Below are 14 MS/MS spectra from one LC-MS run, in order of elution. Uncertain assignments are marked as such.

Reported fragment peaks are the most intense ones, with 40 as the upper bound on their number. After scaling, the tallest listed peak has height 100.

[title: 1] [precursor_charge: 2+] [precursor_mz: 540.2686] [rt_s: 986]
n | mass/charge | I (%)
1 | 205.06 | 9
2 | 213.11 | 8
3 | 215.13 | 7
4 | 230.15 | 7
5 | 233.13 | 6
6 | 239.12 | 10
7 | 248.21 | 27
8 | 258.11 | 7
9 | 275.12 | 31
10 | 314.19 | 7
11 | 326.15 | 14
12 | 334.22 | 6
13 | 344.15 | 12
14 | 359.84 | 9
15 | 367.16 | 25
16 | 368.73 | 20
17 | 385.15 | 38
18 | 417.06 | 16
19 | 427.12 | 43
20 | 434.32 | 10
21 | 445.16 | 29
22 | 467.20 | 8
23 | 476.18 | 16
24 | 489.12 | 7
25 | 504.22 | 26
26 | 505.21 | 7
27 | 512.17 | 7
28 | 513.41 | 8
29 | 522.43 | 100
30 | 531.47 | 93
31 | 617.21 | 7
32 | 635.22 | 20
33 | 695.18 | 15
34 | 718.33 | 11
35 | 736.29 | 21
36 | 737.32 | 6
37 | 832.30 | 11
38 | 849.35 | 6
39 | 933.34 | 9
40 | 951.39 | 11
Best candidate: ET[Dehydrated]MTIHHTK (prob. 0.80) / E[Dehydrated]TMTIHHTK (prob. 0.05)
From protein: Superoxide dismutase [Mn] (sodA, P54375) | Protein positions: 22-30 | Protein's organism: Bacillus subtilis
Peaks accounted for for the first candidate:
522.43: y4
531.47: precursor-H2O 2+
427.12: b4-H2O
385.15: y3
445.16: b4
248.21: y2
504.22: y4-H2O
367.16: y3-H2O
736.29: y6
635.22: y5
368.73: y6 2+
695.18: b6
326.15: b3-H2O
344.15: b3
718.33: y6-H2O
832.30: b7
434.32: y7 2+
359.84: y6-H2O 2+
933.34: b8
213.11: b2
230.15: y2-H2O
617.21: y5-H2O
849.35: y7-H2O
737.32: y6 isotope

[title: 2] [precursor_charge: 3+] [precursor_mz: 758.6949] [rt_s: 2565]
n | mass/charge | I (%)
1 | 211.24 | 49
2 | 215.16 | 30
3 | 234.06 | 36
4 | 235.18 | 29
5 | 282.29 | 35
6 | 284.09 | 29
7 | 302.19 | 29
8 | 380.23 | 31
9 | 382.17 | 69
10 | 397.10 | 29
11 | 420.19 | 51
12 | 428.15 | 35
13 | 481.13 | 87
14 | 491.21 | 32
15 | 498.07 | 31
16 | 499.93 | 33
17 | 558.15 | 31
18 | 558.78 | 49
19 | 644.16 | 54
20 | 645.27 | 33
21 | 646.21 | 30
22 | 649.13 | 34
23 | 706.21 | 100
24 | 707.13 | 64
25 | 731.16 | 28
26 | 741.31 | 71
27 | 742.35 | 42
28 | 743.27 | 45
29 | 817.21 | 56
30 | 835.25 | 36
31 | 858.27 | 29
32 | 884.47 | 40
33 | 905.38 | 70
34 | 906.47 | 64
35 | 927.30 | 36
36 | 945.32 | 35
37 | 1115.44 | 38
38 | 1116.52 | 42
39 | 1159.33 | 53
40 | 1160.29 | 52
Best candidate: EDHVYVN[Deamidated]SVDPLAQGGTAWSK (prob. 0.75) / EDHVYVNSVDPLAQ[Deamidated]GGTAWSK (prob. 0.20)
From protein: Iron-uptake system-binding protein (feuA, P40409) | Protein positions: 283-303 | Protein's organism: Bacillus subtilis
Peaks accounted for for the first candidate:
706.21: y7
481.13: b4
905.38: y9
382.17: b3
644.16: b5
1159.33: b10
420.19: y3
558.78: y11 2+
743.27: b6
1115.44: y11
234.06: y2
945.32: b8
649.13: y6
491.21: y4
858.27: b7

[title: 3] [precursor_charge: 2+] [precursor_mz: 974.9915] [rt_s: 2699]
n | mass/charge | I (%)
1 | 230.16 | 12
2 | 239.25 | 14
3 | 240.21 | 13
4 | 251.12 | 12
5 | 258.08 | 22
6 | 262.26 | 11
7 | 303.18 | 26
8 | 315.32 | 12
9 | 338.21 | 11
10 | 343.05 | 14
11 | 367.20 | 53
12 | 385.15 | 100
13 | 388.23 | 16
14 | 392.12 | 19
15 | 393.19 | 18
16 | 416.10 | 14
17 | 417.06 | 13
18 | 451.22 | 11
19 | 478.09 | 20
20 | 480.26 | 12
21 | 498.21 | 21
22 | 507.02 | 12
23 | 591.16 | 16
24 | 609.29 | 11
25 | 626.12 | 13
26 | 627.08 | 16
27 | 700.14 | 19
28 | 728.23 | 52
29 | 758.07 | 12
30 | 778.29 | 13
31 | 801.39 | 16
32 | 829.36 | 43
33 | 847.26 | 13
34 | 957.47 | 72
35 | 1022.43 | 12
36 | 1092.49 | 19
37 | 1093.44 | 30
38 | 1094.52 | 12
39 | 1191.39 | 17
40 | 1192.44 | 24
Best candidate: TSNITQLVADQSGQIMN[Deamidated]K (prob. 0.70)
Peaks accounted for:
829.36: a8
303.18: b3
1092.49: y10
1191.39: y11
388.23: a4
627.08: b6-H2O
416.10: b4
778.29: y7
262.26: y2

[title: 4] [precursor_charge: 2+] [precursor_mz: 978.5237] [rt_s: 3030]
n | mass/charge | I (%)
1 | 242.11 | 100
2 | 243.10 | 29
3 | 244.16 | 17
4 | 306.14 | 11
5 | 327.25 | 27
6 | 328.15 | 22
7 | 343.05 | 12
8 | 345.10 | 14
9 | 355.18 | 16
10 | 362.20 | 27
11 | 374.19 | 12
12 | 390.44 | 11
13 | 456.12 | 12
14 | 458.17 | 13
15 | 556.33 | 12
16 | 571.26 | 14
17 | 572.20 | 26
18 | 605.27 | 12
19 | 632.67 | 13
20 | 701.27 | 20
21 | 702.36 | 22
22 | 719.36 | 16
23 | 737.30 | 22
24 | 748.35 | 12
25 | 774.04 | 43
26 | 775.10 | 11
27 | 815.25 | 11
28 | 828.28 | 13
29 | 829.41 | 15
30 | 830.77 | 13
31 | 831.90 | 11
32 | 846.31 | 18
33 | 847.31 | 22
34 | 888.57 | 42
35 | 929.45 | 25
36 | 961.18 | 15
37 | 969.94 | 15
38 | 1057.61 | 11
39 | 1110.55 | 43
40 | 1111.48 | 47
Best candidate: VAALTDKFPLYK[Butyryl]ELDY (prob. 0.85)
Elemental formula: C94H142N18O27 | Matched intensity: 39% | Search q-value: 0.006 | From protein: Serine hydroxymethyltransferase (glyA, P39148) | Protein positions: 400-415 | Protein's organism: Bacillus subtilis
Peaks accounted for:
242.11: b3
774.04: b13 2+
1110.55: y8
327.25: a4
737.30: y5
846.31: b8
355.18: b4
719.36: y5-H2O
829.41: b8-NH3
571.26: b6
456.12: b5

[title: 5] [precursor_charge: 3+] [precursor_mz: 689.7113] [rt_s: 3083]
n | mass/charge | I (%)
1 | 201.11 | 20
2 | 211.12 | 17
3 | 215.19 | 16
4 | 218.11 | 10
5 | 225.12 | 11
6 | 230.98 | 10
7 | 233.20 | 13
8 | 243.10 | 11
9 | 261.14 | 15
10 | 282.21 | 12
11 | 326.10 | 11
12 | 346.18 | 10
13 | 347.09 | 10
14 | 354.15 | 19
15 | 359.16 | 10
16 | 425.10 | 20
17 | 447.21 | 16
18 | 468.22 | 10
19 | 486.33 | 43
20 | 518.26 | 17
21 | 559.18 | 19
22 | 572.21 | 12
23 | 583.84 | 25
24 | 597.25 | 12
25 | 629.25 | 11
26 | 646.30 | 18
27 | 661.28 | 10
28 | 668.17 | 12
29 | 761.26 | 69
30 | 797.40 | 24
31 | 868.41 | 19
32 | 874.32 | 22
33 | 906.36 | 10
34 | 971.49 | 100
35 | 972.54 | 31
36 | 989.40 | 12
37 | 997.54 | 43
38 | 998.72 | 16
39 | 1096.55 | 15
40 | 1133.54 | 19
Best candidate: AK[Butyryl]VVEAEAEVPLAMAEALR (prob. 0.80)
Peaks accounted for:
971.49: y9
761.26: y7
997.54: b9
486.33: y9 2+
972.54: y9 isotope
797.40: b7
874.32: y8
868.41: b8
559.18: y5
1096.55: b10
597.25: b5 or b11 2+
359.16: y3
468.22: b4

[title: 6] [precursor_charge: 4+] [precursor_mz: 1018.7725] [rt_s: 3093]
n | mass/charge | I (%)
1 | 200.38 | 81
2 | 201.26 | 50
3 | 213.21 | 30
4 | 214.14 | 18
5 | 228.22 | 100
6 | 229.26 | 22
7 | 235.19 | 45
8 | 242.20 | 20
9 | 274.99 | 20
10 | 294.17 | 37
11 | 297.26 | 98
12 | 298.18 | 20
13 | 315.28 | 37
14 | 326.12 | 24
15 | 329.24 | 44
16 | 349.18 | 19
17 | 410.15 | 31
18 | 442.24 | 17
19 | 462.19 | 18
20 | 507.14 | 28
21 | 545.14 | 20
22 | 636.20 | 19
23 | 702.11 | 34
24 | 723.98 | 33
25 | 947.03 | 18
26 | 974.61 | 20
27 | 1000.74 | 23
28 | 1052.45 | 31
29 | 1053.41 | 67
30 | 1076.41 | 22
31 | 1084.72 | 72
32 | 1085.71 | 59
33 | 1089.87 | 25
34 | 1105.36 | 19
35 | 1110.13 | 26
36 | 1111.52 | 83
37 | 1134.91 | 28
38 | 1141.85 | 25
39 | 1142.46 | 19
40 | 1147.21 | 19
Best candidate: NISIQLAPHNITVNC[Carbamidomethyl]LNPGFIATDRYHQFVENVM[Oxidation]K picked at isotope +2 (prob. 0.75)
Peaks accounted for:
228.22: b2
297.26: b3-H2O
1084.72: y18 2+
315.28: b3
294.17: y2
1134.91: y29 3+
507.14: y4
1141.85: y19 2+
1000.74: b18 2+
974.61: b9
545.14: b10 2+
636.20: y5

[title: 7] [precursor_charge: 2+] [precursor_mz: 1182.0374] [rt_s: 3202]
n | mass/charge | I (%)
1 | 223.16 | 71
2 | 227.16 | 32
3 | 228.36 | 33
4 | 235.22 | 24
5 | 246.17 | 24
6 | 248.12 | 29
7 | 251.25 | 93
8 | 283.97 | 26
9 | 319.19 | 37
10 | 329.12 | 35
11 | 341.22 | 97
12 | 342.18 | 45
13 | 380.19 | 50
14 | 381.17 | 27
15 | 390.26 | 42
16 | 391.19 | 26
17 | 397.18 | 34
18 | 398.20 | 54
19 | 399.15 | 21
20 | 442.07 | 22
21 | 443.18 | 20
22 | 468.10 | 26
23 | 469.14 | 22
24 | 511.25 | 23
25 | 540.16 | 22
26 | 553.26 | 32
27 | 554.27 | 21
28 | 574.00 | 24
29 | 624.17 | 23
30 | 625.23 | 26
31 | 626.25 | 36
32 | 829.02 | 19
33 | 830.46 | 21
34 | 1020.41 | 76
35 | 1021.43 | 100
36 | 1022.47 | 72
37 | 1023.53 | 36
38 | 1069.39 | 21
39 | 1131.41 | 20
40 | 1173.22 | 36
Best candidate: HLFIDEAQDYSPFQMAYMR picked at isotope +1 (prob. 0.85)
Elemental formula: C107H152N26O31S2 | Matched intensity: 25% | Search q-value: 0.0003 | From protein: DNA helicase IV (helD, O32215) | Protein positions: 542-560 | Protein's organism: Bacillus subtilis
Peaks accounted for:
251.25: b2
223.16: a2
398.20: b3
380.19: b3-H2O
626.25: b5
511.25: b4
540.16: y4
1069.39: b9

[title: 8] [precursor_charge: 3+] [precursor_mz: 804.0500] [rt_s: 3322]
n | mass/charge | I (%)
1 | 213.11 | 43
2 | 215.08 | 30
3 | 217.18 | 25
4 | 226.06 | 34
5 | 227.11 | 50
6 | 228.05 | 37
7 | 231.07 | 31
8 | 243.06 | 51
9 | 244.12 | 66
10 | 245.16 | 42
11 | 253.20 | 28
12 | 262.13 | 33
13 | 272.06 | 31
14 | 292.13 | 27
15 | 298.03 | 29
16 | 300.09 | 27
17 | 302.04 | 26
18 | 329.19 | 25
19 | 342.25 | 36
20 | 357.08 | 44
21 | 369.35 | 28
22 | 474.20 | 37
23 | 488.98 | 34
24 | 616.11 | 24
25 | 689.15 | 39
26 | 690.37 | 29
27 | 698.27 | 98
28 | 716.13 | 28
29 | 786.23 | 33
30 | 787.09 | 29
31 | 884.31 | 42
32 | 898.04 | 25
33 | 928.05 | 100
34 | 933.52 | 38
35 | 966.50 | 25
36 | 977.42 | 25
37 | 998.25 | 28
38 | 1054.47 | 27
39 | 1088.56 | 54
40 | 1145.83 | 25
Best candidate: ETALEAFEHQNYPFEELVDK picked at isotope +1 (prob. 0.85)
Elemental formula: C109H157N25O37 | Matched intensity: 22% | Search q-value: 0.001 | From protein: Plipastatin synthase subunit D (ppsD, P94459) | Protein positions: 2388-2407 | Protein's organism: Bacillus subtilis
Peaks accounted for:
213.11: b2-H2O
933.52: y15 2+
474.20: y4
488.98: y8 2+
262.13: y2
231.07: b2
998.25: y16 2+
1054.47: y17 2+
302.04: b3
898.04: y14 2+

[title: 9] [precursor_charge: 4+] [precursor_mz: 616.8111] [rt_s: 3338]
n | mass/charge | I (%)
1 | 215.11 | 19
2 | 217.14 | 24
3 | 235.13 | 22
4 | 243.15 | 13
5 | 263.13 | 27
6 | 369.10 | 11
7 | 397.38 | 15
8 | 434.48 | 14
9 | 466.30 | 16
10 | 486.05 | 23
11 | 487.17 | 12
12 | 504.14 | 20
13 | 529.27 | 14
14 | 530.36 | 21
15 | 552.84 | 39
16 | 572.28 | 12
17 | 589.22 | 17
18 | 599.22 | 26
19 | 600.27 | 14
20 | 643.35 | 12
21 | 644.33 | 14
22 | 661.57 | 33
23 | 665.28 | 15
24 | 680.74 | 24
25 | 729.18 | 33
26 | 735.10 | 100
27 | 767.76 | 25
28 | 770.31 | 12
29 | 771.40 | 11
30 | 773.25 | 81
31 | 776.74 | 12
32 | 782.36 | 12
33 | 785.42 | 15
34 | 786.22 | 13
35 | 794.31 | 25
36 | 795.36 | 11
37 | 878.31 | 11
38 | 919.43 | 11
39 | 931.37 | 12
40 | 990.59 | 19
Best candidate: FDYSK[Butyryl]ALTFFNEHELTYLR (prob. 0.85)
Elemental formula: C117H166N26O33 | Matched intensity: 48% | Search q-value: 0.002 | From protein: Glucose-6-phosphate isomerase (pgi, P80860) | Protein positions: 6-24 | Protein's organism: Bacillus subtilis
Peaks accounted for:
735.10: y11 2+
773.25: y18 3+
661.57: y10 2+
263.13: b2
794.31: y6
767.76: b12 2+
235.13: a2
466.30: y7 2+
665.28: y5
785.42: y12 2+
931.37: y7
572.28: b9 2+
782.36: b6
878.31: b7-NH3
795.36: y6 isotope

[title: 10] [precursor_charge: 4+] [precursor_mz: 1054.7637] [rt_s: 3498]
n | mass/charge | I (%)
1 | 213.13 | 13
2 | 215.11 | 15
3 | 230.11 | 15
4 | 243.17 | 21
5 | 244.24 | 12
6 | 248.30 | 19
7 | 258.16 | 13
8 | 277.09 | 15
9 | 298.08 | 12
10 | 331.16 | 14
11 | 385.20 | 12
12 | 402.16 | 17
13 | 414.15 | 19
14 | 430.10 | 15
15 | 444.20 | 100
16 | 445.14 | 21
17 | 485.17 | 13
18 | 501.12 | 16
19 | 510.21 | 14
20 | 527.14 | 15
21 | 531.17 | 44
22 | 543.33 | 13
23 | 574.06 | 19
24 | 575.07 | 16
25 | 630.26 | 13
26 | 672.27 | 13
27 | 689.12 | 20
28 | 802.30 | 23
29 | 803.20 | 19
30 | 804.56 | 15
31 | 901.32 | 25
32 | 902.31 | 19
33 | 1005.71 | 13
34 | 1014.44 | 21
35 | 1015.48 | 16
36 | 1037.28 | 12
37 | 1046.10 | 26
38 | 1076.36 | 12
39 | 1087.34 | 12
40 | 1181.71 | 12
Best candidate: DGINLETAGVNDLTATHPLTVYYLAENEDSEYYVPVTK picked at isotope +1 (prob. 0.30) / DGINLETAGVNDLTATHPLTVYYLAEN[Deamidated]EDSEYYVPVTK (prob. 0.10) / M[Oxidation]KEIGGGIVLAENGNILHEIPLALC[Carbamidomethyl]GC[Carbamidomethyl]ASSEAYEDVLEK (prob. 0.10) / DGINLETAGVN[Deamidated]DLTATHPLTVYYLAENEDSEYYVPVTK (prob. 0.05)
Peaks accounted for for the first candidate:
444.20: y4
445.14: y4 isotope
248.30: y2
230.11: y2-H2O
258.16: a3
543.33: y5

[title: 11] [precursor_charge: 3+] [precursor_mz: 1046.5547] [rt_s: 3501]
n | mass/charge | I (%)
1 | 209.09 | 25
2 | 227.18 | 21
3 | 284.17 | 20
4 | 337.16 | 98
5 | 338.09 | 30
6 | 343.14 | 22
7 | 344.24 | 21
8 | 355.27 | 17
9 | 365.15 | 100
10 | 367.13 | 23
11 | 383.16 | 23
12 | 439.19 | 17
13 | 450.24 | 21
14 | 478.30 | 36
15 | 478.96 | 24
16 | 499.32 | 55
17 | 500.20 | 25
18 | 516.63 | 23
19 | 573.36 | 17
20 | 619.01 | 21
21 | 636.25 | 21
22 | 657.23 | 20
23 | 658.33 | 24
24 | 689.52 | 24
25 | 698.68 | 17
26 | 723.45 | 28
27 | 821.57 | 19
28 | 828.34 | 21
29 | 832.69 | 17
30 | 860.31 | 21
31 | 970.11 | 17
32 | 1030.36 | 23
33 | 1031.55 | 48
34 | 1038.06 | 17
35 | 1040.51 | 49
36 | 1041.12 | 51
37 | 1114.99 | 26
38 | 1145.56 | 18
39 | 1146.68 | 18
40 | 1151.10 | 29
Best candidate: EPGVIGTALAHDGFVTELIADGIHSHPLAAK picked at isotope +1 (prob. 0.90)
Elemental formula: C141H222N38O43 | Matched intensity: 44% | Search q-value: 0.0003 | From protein: N-acetylglucosamine-6-phosphate deacetylase (nagA, O34450) | Protein positions: 235-265 | Protein's organism: Bacillus subtilis
Peaks accounted for:
365.15: b4-H2O
499.32: y5
1040.51: precursor-H2O 3+
478.30: b5-H2O
723.45: y7
1114.99: y21 2+
209.09: b2-H2O
1030.36: y10
383.16: b4
860.31: y8
227.18: b2
636.25: y6 or b7-H2O
284.17: b3
1145.56: y11
573.36: y11 2+
355.27: a4

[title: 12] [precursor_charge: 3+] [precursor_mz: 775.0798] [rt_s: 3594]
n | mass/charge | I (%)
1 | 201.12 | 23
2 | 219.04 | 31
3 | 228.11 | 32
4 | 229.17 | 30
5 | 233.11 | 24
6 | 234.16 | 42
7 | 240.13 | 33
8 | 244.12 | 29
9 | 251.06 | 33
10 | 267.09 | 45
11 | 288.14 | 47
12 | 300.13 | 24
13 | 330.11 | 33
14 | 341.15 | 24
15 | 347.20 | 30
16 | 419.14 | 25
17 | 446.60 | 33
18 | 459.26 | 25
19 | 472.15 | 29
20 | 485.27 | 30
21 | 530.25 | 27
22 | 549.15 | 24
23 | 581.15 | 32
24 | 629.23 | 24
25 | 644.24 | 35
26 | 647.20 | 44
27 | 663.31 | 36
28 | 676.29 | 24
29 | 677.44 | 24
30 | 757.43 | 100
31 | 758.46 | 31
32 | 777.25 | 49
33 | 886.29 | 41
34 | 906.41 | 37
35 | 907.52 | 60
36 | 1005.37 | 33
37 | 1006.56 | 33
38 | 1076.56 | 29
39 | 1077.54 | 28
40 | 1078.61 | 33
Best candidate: YMTGQPVLVGTVAVETSELISK picked at isotope +1 (prob. 0.85)
Elemental formula: C103H172N24O34S | Matched intensity: 23% | From protein: Protein translocase subunit SecA (secA, P28366) | Protein positions: 426-447 | Protein's organism: Bacillus subtilis
Peaks accounted for:
777.25: y7 or b7
267.09: a2
234.16: y2
906.41: y8
1005.37: y9
581.15: b5
347.20: y3
1076.56: y10
676.29: y6

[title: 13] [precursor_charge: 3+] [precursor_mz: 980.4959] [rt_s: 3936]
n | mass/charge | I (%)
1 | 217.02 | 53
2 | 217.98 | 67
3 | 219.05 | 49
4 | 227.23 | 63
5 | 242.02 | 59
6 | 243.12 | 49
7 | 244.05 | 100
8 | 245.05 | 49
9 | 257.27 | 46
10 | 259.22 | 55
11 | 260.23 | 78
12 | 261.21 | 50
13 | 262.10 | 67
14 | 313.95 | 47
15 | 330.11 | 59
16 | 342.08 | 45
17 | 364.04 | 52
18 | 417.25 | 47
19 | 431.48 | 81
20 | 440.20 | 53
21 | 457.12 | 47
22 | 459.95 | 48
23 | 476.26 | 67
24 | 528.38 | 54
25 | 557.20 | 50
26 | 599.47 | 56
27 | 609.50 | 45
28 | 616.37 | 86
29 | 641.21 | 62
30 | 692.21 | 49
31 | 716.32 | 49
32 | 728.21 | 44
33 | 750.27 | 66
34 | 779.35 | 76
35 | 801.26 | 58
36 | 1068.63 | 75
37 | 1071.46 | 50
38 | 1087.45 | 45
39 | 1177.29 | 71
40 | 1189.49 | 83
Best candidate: IGAQSMSESEIIASMLGQLIEHHTDLK picked at isotope +1 (prob. 0.40)
Peaks accounted for:
260.23: y2
476.26: y4
750.27: y6
242.02: b3
457.12: b5

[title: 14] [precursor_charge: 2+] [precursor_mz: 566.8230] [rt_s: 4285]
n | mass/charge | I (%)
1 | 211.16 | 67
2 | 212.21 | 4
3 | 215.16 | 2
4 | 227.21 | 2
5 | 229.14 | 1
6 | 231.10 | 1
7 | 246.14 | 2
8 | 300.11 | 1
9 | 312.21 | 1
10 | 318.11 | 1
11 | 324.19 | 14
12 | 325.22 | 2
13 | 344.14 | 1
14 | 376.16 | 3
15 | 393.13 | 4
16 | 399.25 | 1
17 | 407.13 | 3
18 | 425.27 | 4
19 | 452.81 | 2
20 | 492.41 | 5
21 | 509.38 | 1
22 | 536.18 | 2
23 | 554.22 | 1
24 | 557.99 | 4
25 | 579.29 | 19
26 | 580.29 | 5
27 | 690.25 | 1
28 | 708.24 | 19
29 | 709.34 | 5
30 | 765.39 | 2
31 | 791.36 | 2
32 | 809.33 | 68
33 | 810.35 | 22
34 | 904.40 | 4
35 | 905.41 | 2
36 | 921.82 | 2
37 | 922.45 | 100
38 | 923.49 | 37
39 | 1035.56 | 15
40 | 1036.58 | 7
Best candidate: PIITESVFAR (prob. 0.99)
Elemental formula: C52H85N13O15 | Matched intensity: 93% | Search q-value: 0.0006 | From protein: 6-phosphogluconate dehydrogenase, NADP(+)-dependent, decarboxylating (gndA, P80859) | Protein positions: 278-287 | Protein's organism: Bacillus subtilis | Peptide ends: one end was not made by the enzyme
Peaks accounted for:
922.45: y8
809.33: y7
211.16: b2
923.49: y8 isotope
810.35: y7 isotope
579.29: y5
708.24: y6
1035.56: y9
324.19: b3
1036.58: y9 isotope
492.41: y4
709.34: y6 isotope
580.29: y5 isotope
393.13: y3
904.40: y8-H2O
557.99: precursor-H2O 2+
425.27: b4
376.16: y3-NH3
407.13: b4-H2O
791.36: y7-H2O
246.14: y2

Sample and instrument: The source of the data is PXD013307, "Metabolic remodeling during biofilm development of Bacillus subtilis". Species: Bacillus subtilis subsp. subtilis NCIB 3610 = ATCC 6051 = DSM 10. Sample details: strain: NCIB 3610; material: pellicle biofilm cells; time: 28 h. Proteins were digested with trypsin. Fragmentation | HCD. Fragment masses are of low resolution, good to about 0.5 m/z.